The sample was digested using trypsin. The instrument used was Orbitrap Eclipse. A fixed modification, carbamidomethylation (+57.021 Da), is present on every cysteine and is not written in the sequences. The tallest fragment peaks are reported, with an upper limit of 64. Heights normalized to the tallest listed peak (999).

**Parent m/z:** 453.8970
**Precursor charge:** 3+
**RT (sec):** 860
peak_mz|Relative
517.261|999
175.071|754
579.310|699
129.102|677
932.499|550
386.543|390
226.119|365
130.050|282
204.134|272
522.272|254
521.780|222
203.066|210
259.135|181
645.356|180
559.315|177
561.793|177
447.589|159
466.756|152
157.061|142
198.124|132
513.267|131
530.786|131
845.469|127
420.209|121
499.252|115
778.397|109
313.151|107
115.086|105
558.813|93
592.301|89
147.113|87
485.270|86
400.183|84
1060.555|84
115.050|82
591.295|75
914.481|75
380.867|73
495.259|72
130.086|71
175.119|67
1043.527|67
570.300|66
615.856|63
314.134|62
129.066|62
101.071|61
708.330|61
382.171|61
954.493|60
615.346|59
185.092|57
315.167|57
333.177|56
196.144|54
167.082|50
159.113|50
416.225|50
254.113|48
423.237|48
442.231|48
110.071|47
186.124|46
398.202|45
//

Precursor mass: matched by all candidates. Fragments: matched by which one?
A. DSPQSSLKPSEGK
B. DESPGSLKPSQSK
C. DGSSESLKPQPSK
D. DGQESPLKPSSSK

A, that is, DSPQSSLKPSEGK. Matched b and y ions stand at 15 for A, 1 for B, 1 for C and 1 for D.

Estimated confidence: almost certain
Fragment matches: 517.26 y(5) | 175.07 a(2) | 579.31 y(11)++ | 129.10 y(1)-H2O | 932.50 y(9) | 386.54 y(11)+++ | 226.12 int(PQ) | 204.13 y(2) | 522.27 y(10)-NH3++ | 521.78 y(10)-H2O++ | 203.07 b(2) | 259.14 y(5)++ | 645.36 y(6) | 466.76 y(9)++ | 198.12 int(PQ-CO) | 513.27 int(PQSSL) | 530.79 y(10)++ | 845.47 y(8) | 420.21 y(4) | 499.25 y(5)-H2O | 313.15 int(SPQ) | 147.11 y(1) | 400.18 int(SPQS) | 1060.56 y(10) | 130.09 y(1)-NH3 | 1043.53 y(10)-NH3 | 570.30 y(11)-H2O++ | 314.13 int(PSE) | 101.07 imm Q | 185.09 int(SP) | 315.17 y(3)-H2O | 333.18 y(3) | 167.08 int(SP-H2O) | 423.24 y(8)++ | 442.23 int(KPSE) | 186.12 y(2)-H2O